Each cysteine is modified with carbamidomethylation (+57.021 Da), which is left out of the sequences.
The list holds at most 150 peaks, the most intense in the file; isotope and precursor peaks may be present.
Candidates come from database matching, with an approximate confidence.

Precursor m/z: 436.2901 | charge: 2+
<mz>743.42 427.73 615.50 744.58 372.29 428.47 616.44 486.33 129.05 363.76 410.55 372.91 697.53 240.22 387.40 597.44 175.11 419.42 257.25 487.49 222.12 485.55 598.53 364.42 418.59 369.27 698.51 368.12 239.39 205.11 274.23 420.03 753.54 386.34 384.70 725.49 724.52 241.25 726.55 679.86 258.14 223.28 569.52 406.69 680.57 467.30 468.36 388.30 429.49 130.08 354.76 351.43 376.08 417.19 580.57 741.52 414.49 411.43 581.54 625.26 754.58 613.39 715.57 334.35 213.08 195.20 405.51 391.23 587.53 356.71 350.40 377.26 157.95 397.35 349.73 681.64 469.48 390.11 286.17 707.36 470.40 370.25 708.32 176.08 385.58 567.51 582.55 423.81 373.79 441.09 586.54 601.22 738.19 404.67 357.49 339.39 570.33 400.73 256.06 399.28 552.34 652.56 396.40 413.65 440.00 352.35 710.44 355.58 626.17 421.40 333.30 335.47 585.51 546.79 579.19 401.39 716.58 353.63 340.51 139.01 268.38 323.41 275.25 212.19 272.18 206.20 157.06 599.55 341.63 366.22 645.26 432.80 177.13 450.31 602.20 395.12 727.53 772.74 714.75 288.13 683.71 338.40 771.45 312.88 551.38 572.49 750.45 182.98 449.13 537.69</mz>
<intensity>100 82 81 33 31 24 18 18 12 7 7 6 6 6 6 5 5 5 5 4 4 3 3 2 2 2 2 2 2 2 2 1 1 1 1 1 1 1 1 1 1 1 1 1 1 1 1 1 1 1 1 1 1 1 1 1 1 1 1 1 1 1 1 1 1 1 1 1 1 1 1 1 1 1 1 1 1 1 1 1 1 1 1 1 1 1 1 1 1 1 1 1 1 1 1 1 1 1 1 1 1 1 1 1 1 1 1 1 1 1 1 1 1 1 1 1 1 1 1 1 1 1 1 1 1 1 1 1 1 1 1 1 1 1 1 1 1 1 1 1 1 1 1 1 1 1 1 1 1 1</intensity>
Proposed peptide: KKEVLVR (prob. 99%)
Modified residues: none
Chemical formula: C39H74N12O10
Monoisotopic mass: 870.5651 Da
Explained intensity: 76%
Protein: Coagulation factor XIII A chain (F13a1, Q8BH61)
Protein's organism: Mus musculus
Measured neutral mass: 870.566 Da
Order taken from the database: L5-V6
Fragment ions:
175.11 y1
239.39 b2-H2O
240.22 b2-NH3
372.29 y6²⁺
387.40 y3
388.30 y3 isotope
427.73 precursor-H2O²⁺
485.55 b4
486.33 y4
487.49 y4 isotope
597.44 y5-H2O
615.50 y5
616.44 y5 isotope
697.53 b6
698.51 b6 isotope
743.42 y6
744.58 y6 isotope

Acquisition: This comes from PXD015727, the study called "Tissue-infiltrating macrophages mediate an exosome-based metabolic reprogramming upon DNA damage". Source species: Mus musculus. The sample: run type: fraction series; material: bone marrow-derived macrophage conditioned medium; medium: serum-free medium; time: 24 hours culture; extract: SDS-PAGE gel slices, in-gel trypsin digest. Digestion was done with trypsin. Source instrument: LTQ Orbitrap. Fragment tolerance: 0.5 m/z.